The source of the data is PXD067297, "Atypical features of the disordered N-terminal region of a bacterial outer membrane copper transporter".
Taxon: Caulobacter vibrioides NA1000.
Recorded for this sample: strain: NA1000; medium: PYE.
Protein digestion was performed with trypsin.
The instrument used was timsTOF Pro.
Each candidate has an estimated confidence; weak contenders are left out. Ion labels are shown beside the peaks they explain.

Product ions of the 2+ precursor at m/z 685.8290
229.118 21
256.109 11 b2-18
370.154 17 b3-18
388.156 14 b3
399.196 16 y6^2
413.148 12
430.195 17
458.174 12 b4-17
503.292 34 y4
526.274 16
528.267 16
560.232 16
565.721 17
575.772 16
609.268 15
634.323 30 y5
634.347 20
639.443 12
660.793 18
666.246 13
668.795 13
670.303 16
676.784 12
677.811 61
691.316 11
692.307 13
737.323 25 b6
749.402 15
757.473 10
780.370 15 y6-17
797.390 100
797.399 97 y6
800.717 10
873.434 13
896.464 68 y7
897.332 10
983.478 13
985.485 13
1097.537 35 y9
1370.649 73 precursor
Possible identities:
#1 WSNSVYMNTLR, near certain
Mods: none
Theoretical neutral mass: 1369.6449 Da
Share of listed intensity explained: 46%
Cleavages seen: 6 of 10
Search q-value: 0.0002
Species: Caulobacter vibrioides
Peptide ends: one end was not made by the enzyme